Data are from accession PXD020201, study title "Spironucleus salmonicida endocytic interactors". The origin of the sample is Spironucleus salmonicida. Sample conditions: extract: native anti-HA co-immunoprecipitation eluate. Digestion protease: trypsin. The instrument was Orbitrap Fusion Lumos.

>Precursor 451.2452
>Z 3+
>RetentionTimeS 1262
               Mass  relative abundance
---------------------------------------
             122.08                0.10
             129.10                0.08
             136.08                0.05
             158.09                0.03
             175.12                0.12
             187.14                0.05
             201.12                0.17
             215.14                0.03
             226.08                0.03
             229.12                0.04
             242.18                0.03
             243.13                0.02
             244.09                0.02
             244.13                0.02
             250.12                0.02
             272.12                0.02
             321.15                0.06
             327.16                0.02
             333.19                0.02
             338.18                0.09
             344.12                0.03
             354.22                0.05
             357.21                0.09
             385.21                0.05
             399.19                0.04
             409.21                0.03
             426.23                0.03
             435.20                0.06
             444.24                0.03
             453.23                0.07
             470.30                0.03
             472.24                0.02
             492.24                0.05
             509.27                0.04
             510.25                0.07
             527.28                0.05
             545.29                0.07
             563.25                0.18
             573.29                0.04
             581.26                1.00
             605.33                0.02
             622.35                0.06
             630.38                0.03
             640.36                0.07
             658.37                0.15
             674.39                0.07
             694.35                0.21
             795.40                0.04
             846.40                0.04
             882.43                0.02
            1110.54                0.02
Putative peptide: IKDISTIENYR [confident, 99%]
Modifications: none
Chemical formula: C59H98N16O20
Theoretical neutral mass: 1350.7143 Da
Cleavages seen: 8 of 10
From protein: Vacuolar ATP synthase subunit H (SS50377_14227, V6LXY0)
Order not fixed by the main ion series: I1-K2, E8-N9
Peak annotations:
- immonium Y, 136.08
- y1-NH3, 158.09
- y1, 175.12
- int. TI-CO, 187.14
- int. IS, 201.12
- int. TI, 215.14
- int. EN-H2O, 226.08
- int. DI, 229.12
- b2, 242.18
- int. IE, 243.13
- int. EN, 244.09
- int. KD, 244.13
- y2-NH3, 321.15
- y2, 338.18
- b3, 357.21
- y3-NH3, 435.20
- int. KDIS, 444.24
- b4, 470.30
- y4-H2O, 563.25
- y4, 581.26
- a6, 630.38
- b6-H2O, 640.36
- b6, 658.37
- y5, 694.35
- y6, 795.40
- y7, 882.43
- y9, 1110.54